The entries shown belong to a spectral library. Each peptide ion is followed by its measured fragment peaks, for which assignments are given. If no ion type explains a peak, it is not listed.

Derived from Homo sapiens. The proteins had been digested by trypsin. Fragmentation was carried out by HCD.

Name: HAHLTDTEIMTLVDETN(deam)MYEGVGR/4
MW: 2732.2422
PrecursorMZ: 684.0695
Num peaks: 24
110.07 16 immonium H
136.08 33 immonium Y
231.10 18 TE internal
232.14 27 y2
245.08 23 DE internal
388.23 68 y4
444.20 14 b8-H2O(2+)
453.21 60 b8(2+)
509.75 60 b9(2+)
517.27 48 y5
575.28 48 b10(2+)
616.79 92 b11-H2O(2+)
625.80 36 b11(2+)
673.34 23 b12-H2O(2+)
673.83 24 b12-H2O(2+) M+1
675.32 14 b6
680.34 100 y6
811.38 35 y7
887.40 14 b8-H2O
905.41 58 b8
926.41 52 y8
1018.50 37 b9
1027.45 34 y9
1271.53 18 y11
Estimated probability: 99%

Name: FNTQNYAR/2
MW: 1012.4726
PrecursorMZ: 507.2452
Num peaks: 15
120.08 100 immonium F
175.12 19 y1
245.09 5 b2-NH3
246.16 5 y2
262.12 22 b2
409.22 14 y3
424.70 22 y7-H2O(2+)
498.24 4 precursor-H2O(2+)
523.26 33 y4
634.29 4 y5-NH3
651.32 31 y5
734.36 4 y6-H2O
752.37 52 y6
849.38 4 y7-NH3
866.41 30 y7
Estimated probability: 99%